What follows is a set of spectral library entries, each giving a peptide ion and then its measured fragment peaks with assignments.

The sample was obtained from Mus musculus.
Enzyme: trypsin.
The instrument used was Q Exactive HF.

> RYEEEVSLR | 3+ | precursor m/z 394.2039
101.0715	92	?
102.0553	647	imm E
110.0715	168	?
112.0874	76	imm R-NH3
120.0809	191	?
129.1025	388	?
130.0497	151	?
130.0656	478	?
130.0868	134	?
132.0809	79	?
136.0753	167	imm Y
141.1029	142	?
143.1181	246	?
147.1129	218	?
157.1094	87	y1-H2O
158.0922	178	y1-NH3
159.0918	240	?
159.1133	167	?
170.0597	188	?
171.1131	93	?
173.1288	208	?
175.1196	844	y1
183.1501	104	?
185.0724	96	?
185.1653	578	?
197.1288	147	?
201.1229	135	?
202.0882	110	?
213.1603	222	?
214.0973	81	?
217.9599	162	?
217.9853	999	?
244.1375	108	?
263.4004	83	?
276.8433	80	?
285.0870	288	?
288.2025	325	y2
319.1732	165	?
320.1711	183	b2
333.1880	126	?
375.2358	802	y3
390.2070	170	?
421.2226	99	a3
446.2732	192	?
449.2131	199	b3
464.2281	87	?
474.3024	236	y4
487.2636	928	?
526.2737	90	?
557.3002	140	?
574.3309	490	?
578.2557	313	b4
603.3076	215	?
679.3082	139	a5
707.2971	319	b5
Match probability: 99%

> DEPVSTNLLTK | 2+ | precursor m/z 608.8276
101.0715	141	?
102.0553	175	imm E
110.0719	174	?
120.0814	260	?
129.0662	118	?
129.1027	321	y1-H2O
130.0866	147	y1-NH3
136.0510	102	?
136.0758	286	?
143.1181	96	?
147.1132	179	y1
155.0816	107	?
157.1338	454	?
159.0772	212	?
168.0638	77	?
168.0774	934	?
169.1340	674	?
175.1194	322	?
181.0614	105	?
183.1496	99	?
185.0907	73	?
185.1288	312	?
187.0719	92	?
187.1440	88	?
196.0719	999	?
197.1281	284	?
199.0720	98	?
201.1234	92	?
217.0822	398	a2
218.3997	84	?
218.4252	609	?
228.1355	70	?
240.0968	139	?
243.1353	77	?
244.0929	198	?
245.0765	258	b2
248.1612	139	y2
277.1198	83	?
305.9410	95	?
311.1362	105	?
331.1413	457	?
359.1347	758	?
414.2358	138	?
442.2791	353	?
458.2058	290	?
462.2690	116	?
486.7919	113	y9²⁺
591.3055	132	?
612.3411	70	?
618.3251	135	?
658.3510	266	?
689.4160	75	y6
704.3934	208	?
757.4200	503	?
775.4243	210	?
776.4520	705	y7
856.4906	605	?
874.4775	90	?
875.5143	183	y8
903.4742	89	?
972.5674	157	y9
973.5541	93	?
1019.5423	163	?
1032.5269	176	?
Match probability: 99%

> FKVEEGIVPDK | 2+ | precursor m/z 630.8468
101.0714	33	?
110.0718	42	?
120.0813	130	imm F
127.0868	93	?
129.0915	49	?
129.1025	999	y1-H2O
130.0864	71	y1-NH3
136.0759	139	?
142.0869	41	?
143.1181	54	?
144.3170	22	?
147.1129	172	y1
155.0809	66	?
158.0924	25	?
169.1335	30	?
171.0778	24	?
171.1120	28	?
175.1190	92	?
186.1237	29	?
197.1287	33	?
213.0860	24	?
215.1383	26	?
217.9588	161	?
217.9858	158	?
229.1181	31	?
231.1488	41	?
240.1344	30	?
256.1653	69	?
260.1973	46	?
262.1396	64	y2
270.1815	26	int(GIV)
276.1707	177	b2
296.1075	38	?
313.2257	24	?
319.1723	42	?
341.1812	52	y3-H2O
358.1727	27	?
359.1929	523	y3
375.2383	61	b3
458.2599	51	y4
500.2676	29	?
505.2337	28	?
528.2665	54	?
531.2878	27	?
618.2856	159	?
628.3462	126	?
715.3338	80	?
757.3914	30	?
772.3507	113	?
773.3671	30	?
803.4290	33	b7
843.3920	70	?
886.4477	85	y8
889.3918	35	?
902.4932	68	b8
985.5242	161	y9
986.5128	66	?
1266.6290	32	?
Match probability: 99%

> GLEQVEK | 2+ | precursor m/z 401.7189
101.0713	51	imm Q
102.0555	95	imm E
108.8521	32	?
110.0716	44	?
110.4443	34	?
115.0869	115	?
116.0706	44	?
120.0809	69	?
129.0663	96	?
129.1028	191	y1-H2O
130.0866	127	y1-NH3
136.0751	52	?
141.0655	63	?
141.1024	56	?
142.1224	43	?
143.0815	81	?
143.1181	999	a2
147.1128	190	y1
158.0927	60	?
169.0605	92	?
171.1128	159	b2
173.1290	44	?
175.1193	647	?
185.0919	52	?
185.1643	59	?
186.0881	92	?
187.0701	52	?
187.1433	58	?
197.1285	97	?
198.3846	33	?
199.1809	102	?
213.0871	83	?
215.1392	51	?
216.0985	60	?
227.1751	53	?
240.0972	55	?
242.1129	42	?
258.1079	75	?
258.1443	80	y2-H2O
276.1557	37	y2
284.1234	45	?
305.9456	84	?
339.1661	65	?
339.5210	32	?
366.2513	57	?
375.2292	137	y3
384.2589	54	?
413.1686	45	?
477.2328	47	?
488.3168	98	?
503.2807	48	y4
577.2889	89	?
590.3116	65	?
614.3140	129	y5-H2O
617.3599	129	?
632.3321	199	y5
633.3261	86	?
676.3519	68	?
747.3829	47	?
Match probability: 98%

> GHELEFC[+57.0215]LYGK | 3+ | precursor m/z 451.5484
101.0715	140	?
102.0555	601	imm E
110.0717	587	imm H
118.4718	64	?
120.0811	999	imm F
129.0664	295	?
129.1025	291	y1-H2O
130.0497	98	?
130.0865	201	y1-NH3
133.0430	102	imm C(cam)
136.0761	222	imm Y
141.0661	114	?
143.1187	89	?
147.1131	308	y1
158.0927	162	?
166.0855	73	?
169.0598	86	?
173.1275	104	?
175.1193	452	?
186.0874	189	?
186.1259	67	y2-H2O
187.1084	85	y2-NH3
187.1451	76	?
195.0888	114	b2
197.1284	182	?
199.1799	334	?
201.1239	167	?
204.1348	223	y2
215.1387	80	?
219.2632	420	?
219.2899	138	?
249.1593	71	?
257.1405	122	?
258.3958	74	?
285.1351	335	?
305.1593	105	?
322.1873	449	?
324.1355	89	b3
325.1502	85	?
366.1819	83	?
367.1982	152	y3
372.1656	191	?
433.2228	76	?
437.1943	66	?
453.2267	173	?
471.2364	208	?
480.2813	95	y4
564.3166	248	?
565.3146	252	?
566.2476	71	?
600.2758	143	?
640.3121	149	y5
672.3928	88	?
693.3812	84	?
715.3671	93	?
733.3543	86	?
749.3919	106	?
Match probability: 99%